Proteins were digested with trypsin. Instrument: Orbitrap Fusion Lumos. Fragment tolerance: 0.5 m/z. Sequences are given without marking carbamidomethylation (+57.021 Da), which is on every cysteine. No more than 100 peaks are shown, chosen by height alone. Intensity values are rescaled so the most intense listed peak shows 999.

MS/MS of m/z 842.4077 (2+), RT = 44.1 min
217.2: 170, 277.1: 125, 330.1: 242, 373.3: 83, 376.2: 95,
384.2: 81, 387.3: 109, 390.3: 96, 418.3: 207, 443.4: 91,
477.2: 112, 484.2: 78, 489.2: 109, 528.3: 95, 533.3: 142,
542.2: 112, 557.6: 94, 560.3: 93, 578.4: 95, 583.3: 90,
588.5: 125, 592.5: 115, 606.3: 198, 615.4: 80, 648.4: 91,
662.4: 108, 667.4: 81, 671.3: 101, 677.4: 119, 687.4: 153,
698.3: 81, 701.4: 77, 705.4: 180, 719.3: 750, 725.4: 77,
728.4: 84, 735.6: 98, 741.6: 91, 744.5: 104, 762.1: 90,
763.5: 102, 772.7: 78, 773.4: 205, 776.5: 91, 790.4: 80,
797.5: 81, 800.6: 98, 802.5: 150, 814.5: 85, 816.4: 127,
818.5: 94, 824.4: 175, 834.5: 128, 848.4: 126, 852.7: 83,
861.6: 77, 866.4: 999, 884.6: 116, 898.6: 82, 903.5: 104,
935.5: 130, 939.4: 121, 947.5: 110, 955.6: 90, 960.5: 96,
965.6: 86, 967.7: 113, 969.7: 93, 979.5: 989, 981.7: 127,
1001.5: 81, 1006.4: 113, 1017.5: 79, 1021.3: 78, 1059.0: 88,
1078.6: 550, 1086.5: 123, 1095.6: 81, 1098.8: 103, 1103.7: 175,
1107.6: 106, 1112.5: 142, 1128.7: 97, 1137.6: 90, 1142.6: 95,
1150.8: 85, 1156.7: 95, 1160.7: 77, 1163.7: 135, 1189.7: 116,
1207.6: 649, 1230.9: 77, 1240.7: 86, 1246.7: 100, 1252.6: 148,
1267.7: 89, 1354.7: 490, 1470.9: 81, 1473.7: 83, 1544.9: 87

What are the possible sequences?
TDIFEVLFGEDAEAK
Chance of being right: 99%

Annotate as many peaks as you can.
- 217.2: b2
- 330.1: b3
- 418.3: y4
- 477.2: b4
- 533.3: y5
- 578.4: a5
- 606.3: b5
- 662.4: y6
- 677.4: a6
- 687.4: b6-H2O
- 701.4: y7-H2O
- 705.4: b6
- 719.3: y7
- 725.4: y13-H2O^2
- 818.5: b7
- 848.4: y8-H2O
- 866.4: y8
- 947.5: b8-H2O
- 965.6: b8
- 979.5: y9
- 1078.6: y10
- 1207.6: y11
- 1354.7: y12

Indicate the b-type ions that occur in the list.
b2, b3, b4, b5, b6, b7 and b8.

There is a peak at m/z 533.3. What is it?
What appears at m/z 533.3 is y5, namely the last 5 residues (DAEAK), charge 1+.

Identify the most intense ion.
Identity of m/z 866.4: y8 - the last 8 residues (FGEDAEAK), charge 1+.